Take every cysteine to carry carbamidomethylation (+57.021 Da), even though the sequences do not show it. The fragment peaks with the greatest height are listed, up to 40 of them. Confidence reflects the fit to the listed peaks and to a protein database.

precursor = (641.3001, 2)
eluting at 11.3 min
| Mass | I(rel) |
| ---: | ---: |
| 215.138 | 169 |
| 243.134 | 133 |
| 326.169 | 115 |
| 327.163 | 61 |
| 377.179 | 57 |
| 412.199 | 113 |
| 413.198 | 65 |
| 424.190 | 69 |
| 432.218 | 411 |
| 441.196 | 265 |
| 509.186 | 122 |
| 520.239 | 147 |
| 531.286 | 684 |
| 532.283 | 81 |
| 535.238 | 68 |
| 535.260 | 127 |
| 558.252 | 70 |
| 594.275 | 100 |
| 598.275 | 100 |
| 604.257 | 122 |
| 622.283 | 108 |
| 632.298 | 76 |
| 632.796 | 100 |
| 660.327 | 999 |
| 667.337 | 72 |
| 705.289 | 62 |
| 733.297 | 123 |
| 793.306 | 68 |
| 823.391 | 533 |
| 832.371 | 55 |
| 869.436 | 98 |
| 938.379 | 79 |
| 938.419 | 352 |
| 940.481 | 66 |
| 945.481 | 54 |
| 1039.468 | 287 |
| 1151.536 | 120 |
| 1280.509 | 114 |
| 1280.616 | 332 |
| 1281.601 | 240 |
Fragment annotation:
- 215.138: a2
- 243.134: b2
- 326.169: b3-H2O
- 412.199: y6^2
- 432.218: y3
- 441.196: b4-H2O
- 509.186: internal-TDYE
- 520.239: y8^2
- 531.286: y4
- 604.257: b5-H2O
- 632.298: prec-H2O^2
- 632.796: prec-H2O^2+i
- 660.327: y5
- 733.297: b6-H2O
- 823.391: y6
- 832.371: b7-H2O
- 938.419: y7
- 1039.468: y8
Hits:
1. ELTDYEVQER	99%
Elemental formula: C54H84N14O22
Calculated mass: 1280.5885 Da
Mass error: -2.2 ppm
Intensity explained: 68%
Backbone bonds with an ion: 6 of 9
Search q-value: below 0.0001
Protein: Putative multicopper oxidase GMC1 (GMC1, Q04399)
Precursor neutral mass: 1280.586 Da

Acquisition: The sample under study is from Saccharomyces cerevisiae. Vacuoles were isolated from wild-type and vps35 deletion Saccharomyces cerevisiae grown to stationary phase and analysed by label-free proteomics. The aim was to identify retromer cargoes that accumulate in vacuoles when the retromer subunit Vps35 is missing. The sample: strain: BY4741; material: isolated vacuoles; genotype: vps35 deletion; time: stationary phase. The proteins had been digested by trypsin. Acquired on timsTOF Pro.